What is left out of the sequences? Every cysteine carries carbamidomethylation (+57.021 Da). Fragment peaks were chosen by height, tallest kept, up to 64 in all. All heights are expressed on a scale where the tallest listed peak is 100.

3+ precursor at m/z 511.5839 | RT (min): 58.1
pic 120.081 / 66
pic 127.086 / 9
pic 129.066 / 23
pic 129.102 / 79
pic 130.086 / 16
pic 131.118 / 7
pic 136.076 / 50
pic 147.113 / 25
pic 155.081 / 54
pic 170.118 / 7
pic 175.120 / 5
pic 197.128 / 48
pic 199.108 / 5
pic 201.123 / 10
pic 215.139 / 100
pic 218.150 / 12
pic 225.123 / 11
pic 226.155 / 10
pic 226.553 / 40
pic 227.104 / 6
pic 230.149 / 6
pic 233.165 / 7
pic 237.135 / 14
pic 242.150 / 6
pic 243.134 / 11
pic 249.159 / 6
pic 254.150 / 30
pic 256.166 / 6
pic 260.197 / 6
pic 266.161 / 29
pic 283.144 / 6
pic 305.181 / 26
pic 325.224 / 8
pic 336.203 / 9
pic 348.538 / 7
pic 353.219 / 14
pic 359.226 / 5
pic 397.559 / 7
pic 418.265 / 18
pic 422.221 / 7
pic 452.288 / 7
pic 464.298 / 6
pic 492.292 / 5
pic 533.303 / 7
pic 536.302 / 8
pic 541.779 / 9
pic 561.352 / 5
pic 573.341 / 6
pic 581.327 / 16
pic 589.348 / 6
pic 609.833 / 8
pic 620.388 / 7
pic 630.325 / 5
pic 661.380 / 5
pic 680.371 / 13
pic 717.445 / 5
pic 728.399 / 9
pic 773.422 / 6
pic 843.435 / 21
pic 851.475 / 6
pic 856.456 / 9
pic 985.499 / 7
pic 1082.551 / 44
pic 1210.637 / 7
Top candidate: EANDFIYFETKR
Probability correct: 0.90
PTMs: none
Formula: C70H101N17O22
Theoretical neutral mass: 1531.7307 Da
Intensity explained: 16%
Backbone bonds with an ion: 4 of 11
Order taken from the database: E1-I6, E9-K11
Annotated peaks:
120.081 → Imm-F
136.076 → Imm-Y
175.120 → y1
422.221 → y6^2
533.303 → y4
680.371 → y5
843.435 → y6

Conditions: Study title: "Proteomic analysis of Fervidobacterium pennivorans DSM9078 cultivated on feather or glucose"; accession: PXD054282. The sample was sourced from Fervidobacterium pennivorans DSM 9078. Sample conditions: strain: DSM 9078; genome: CP003260. Digestion protease: trypsin. MS instrument: Orbitrap Exploris 480.